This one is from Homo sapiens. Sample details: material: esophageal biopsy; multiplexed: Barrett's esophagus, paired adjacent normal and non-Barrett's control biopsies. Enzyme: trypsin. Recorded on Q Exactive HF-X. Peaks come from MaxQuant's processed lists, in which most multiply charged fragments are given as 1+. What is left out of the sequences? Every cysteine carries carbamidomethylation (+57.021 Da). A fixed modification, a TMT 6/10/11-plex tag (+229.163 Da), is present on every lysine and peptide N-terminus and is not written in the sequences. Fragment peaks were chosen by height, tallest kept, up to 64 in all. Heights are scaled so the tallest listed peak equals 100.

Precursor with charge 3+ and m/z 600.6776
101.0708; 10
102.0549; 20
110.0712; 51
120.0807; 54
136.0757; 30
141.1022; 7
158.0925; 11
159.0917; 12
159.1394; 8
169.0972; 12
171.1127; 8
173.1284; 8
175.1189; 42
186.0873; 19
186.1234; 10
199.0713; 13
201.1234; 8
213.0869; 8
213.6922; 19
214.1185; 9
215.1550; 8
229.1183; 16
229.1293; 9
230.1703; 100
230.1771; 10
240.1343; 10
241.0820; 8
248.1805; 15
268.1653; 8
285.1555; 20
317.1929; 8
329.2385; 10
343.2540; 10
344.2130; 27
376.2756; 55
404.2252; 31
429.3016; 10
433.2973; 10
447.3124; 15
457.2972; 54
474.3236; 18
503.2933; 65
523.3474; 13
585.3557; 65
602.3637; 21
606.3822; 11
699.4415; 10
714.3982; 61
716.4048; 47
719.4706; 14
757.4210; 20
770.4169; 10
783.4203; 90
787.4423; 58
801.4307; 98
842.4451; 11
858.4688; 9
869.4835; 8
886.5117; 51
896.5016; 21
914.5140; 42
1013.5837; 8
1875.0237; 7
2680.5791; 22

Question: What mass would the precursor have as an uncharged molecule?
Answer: Subtract 1.00728 from the m/z and multiply the result by 3: 1799.011 Da.

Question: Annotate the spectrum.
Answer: {"y1": 175.1189, "y3": 317.1929, "y4": 404.2252, "y5": 503.2933, "y6": 602.3637, "y7": 716.4048, "y8": 787.4423, "y9": 886.5117, "b1": 344.2130, "b2": 457.2972, "b3": 585.3557, "b4": 714.3982, "b5": 801.4307, "b6": 914.5140, "b7": 1013.5837, "y1-NH3": 158.0925, "y2-NH3": 229.1293, "y8-NH3": 770.4169, "y9-NH3": 869.4835, "b5-H2O": 783.4203, "b6-H2O": 896.5016, "a2": 429.3016, "internal-VA": 171.1127, "internal-SI-CO": 173.1284, "internal-AN": 186.0873, "internal-NV-CO": 186.1234, "internal-SI": 201.1234, "internal-NV": 214.1185, "internal-VAN": 285.1555, "immonium Q": 101.0708, "immonium E": 102.0549, "whole tag": 230.1703}

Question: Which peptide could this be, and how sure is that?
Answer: {"NIQESIVANVVSAAR": "very high, 99%"}

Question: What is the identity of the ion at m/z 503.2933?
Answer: The ion at m/z 503.2933 is y5, corresponding to the last 5 residues (VSAAR), charge 1+.

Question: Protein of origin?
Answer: Isoform 2 of Synaptopodin-2 (SYNPO2, Q9UMS6-2), residues 1151 to 1165.

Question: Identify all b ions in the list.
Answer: b1, b2, b3, b4, b5, b6 and b7.